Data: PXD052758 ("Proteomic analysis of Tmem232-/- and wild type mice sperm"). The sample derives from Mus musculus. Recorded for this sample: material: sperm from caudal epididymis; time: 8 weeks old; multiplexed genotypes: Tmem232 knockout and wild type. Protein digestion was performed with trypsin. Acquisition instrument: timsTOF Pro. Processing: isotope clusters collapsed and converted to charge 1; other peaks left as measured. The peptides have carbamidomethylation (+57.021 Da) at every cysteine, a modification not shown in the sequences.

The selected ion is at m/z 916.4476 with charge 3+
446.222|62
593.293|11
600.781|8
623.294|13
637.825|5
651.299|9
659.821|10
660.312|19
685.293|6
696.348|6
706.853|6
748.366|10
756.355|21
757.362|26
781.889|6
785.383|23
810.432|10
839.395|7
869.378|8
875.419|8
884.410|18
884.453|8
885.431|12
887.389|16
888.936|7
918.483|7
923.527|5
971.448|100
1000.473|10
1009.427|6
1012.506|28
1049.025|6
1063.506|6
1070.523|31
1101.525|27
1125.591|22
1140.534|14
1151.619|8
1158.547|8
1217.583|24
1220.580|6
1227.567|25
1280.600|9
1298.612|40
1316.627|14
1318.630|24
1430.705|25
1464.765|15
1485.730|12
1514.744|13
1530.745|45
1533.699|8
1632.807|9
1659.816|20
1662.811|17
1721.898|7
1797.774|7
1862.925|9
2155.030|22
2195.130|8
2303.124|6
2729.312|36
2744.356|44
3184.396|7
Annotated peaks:
| m/z | ion |
|---|---|
| 971.448 | y8 |
| 446.222 | y4 |
| 1530.745 | b15 |
| 1298.612 | b13-H2O |
| 1070.523 | y9 |
| 1101.525 | b10 |
| 1227.567 | b12-H2O |
| 1217.583 | y10 |
| 1318.630 | y11 |
| 2155.030 | b20 |
| 756.355 | y6 |
| 1659.816 | b16-H2O |
| 884.410 | y7 |
| 887.389 | b8 |
| 1140.534 | b11-H2O |
| 1316.627 | b13 |
| 623.294 | b12^2 |
| 1485.730 | y13-NH3 |
| 593.293 | y5 |
| 659.821 | y11^2 |
| 1000.473 | b9 |
| 651.299 | y11-NH3^2 |
| 600.781 | y10-NH3^2 |
| 1158.547 | b11 |
| 869.378 | b8-H2O |
| 888.936 | b17^2 |
| 839.395 | b16^2 |
| 685.293 | b6 |
Proposed sequence: M[Oxidation]THIGETTLTGSALTFVSQYFSPDK
Assignment confidence: firm
Monoisotopic mass: 2746.3160 Da
Intensity explained: 57%
Backbone bonds with an ion: 15 of 24
From protein: Collagen alpha-6(VI) chain (Col6a6, Q8C6K9)
Species: Mus musculus
Precursor neutral mass: 2746.321 Da